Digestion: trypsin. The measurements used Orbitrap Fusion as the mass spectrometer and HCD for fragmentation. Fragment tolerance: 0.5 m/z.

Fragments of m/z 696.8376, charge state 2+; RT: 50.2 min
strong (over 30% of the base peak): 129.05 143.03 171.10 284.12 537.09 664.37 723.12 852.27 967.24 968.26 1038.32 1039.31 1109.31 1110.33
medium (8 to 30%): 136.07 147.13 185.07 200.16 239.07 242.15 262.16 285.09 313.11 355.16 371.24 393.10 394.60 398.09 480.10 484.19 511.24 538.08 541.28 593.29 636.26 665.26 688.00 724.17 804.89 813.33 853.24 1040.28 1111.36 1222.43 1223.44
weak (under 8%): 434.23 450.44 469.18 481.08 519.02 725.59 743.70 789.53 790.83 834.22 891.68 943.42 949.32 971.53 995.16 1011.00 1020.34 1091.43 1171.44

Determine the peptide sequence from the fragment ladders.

The precursor ion (m/z 696.8376, charge 2+) has a neutral mass of 1391.661 Da.

y series, read from the C-terminus, beginning at water plus a proton (19.018):
y1 147.13: +128.11 = K/Q
y2 262.16: +115.03 = D
y3 393.10: +130.94 = M
y4 480.10: +87.00 = S
y5 537.09: +56.99 = G
y6 636.26: +99.17 = V
y7 723.12: +86.86 = S
y8 852.27: +129.15 = E
y9 967.24: +114.97 = D
y10 1038.32: +71.08 = A
y11 1109.31: +70.99 = A
y12 1222.43: +113.12 = L/I
The gap from the last y ion to the whole peptide (MH+) is 170.24, which corresponds to perhaps A + V, or G + L/I (order unknown)

b ions read from the N-terminal end; the starting point is a proton (1.007):
b2 171.10: +170.09 = perhaps A + V, or G + L/I (order unknown)
b3 284.12: +113.02 = L/I
b4 355.16: +71.04 = A
b(n) 541.28: +186.12 = perhaps W, or A + D, or E + G, or S + V (order unknown)

Combined: [gap 170.09]LAADESVGSMD(K/Q). These steps give only the mass of each gap. Read L as L or I.

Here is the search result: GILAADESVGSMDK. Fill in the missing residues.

- GI: calculated 170.106, observed 170.09
Whole peptide: calculated 1391.660 Da, measured 1391.661.

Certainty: very high, 99%
Fragment ions: 129.05: y(1)-H2O+, 143.03: a(2)+, 147.13: y(1)+, 171.10: b(2)+, 262.16: y(2)+, 284.12: b(3)+, 355.16: b(4)+, 393.10: y(3)+, 398.09: a(5)+, 480.10: y(4)+, 484.19: y(9)++, 519.02: y(5)-H2O+, 537.09: y(5)+, 538.08: y(5)+ M+1, 541.28: b(6)+, 636.26: y(6)+, 688.00: precursor-H2O++, 723.12: y(7)+, 834.22: y(8)-H2O+, 852.27: y(8)+, 949.32: y(9)-H2O+, 967.24: y(9)+, 968.26: y(9)+ M+1, 1020.34: y(10)-H2O+, 1038.32: y(10)+, 1039.31: y(10)+ M+1, 1091.43: y(11)-H2O+, 1109.31: y(11)+, 1222.43: y(12)+, 1223.44: y(12)+ M+1